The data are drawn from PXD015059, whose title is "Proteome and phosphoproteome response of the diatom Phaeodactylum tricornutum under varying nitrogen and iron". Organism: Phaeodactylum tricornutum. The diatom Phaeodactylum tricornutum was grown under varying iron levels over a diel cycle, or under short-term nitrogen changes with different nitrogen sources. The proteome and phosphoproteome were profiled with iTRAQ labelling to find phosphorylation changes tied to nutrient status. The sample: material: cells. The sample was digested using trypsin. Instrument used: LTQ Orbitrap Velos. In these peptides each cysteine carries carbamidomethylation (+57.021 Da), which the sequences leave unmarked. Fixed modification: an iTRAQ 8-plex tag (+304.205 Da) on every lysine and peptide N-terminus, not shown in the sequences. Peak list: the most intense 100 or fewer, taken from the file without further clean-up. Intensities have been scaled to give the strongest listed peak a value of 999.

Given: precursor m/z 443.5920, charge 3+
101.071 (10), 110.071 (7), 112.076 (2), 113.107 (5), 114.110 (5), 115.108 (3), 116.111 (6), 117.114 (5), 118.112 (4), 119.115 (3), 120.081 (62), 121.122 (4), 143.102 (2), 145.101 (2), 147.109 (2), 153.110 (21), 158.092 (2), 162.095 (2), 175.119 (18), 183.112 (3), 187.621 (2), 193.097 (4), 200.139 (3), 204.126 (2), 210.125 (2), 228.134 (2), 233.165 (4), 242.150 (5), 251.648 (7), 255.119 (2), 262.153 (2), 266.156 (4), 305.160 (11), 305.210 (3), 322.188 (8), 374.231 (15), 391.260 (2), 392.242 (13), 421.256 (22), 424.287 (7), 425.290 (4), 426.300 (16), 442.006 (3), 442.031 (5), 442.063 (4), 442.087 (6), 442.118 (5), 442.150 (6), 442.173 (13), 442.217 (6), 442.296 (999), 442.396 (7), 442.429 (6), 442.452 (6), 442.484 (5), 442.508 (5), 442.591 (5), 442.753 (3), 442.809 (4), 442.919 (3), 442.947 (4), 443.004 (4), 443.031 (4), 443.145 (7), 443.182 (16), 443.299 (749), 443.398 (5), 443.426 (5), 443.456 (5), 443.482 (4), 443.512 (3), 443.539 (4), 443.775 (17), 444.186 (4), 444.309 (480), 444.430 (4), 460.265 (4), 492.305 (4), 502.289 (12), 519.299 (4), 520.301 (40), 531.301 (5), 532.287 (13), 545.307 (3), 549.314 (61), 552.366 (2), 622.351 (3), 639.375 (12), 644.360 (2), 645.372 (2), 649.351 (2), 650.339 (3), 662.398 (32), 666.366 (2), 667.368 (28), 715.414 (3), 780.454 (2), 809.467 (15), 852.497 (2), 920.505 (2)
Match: SQFLQVFR
Estimated probability: 99%
Theoretical neutral mass: 1327.7555 Da
Precursor error: -1.0 ppm
Intensity explained: 12%
Source protein: dolichyl-diphosphooligosaccharide--protein glycotransferase (PHATRDRAFT_55197, B7GE38)
Species: Phaeodactylum tricornutum
Order not shown by the fragments: none
Fragment annotation: {"175.119": "y1 +R", "322.188": "y2 +F", "421.256": "y3 +V", "549.314": "y4 +Q", "662.398": "y5 +L", "809.467": "y6 +F", "392.242": "b1 +S", "520.301": "b2 +Q", "667.368": "b3 +F", "780.454": "b4 +L", "158.092": "y1-NH3", "305.160": "y2-NH3", "531.301": "y4-H2O", "532.287": "y4-NH3", "645.372": "y5-NH3", "920.505": "y7-NH3", "502.289": "b2-H2O", "650.339": "b3-NH3", "492.305": "a2", "639.375": "a3", "200.139": "internal QV-CO", "228.134": "internal QV", "242.150": "internal LQ", "101.071": "immonium Q", "305.210": "cleaved tag", "113.107": "reporter", "114.110": "reporter", "115.108": "reporter", "116.111": "reporter", "117.114": "reporter", "118.112": "reporter", "119.115": "reporter", "121.122": "reporter"}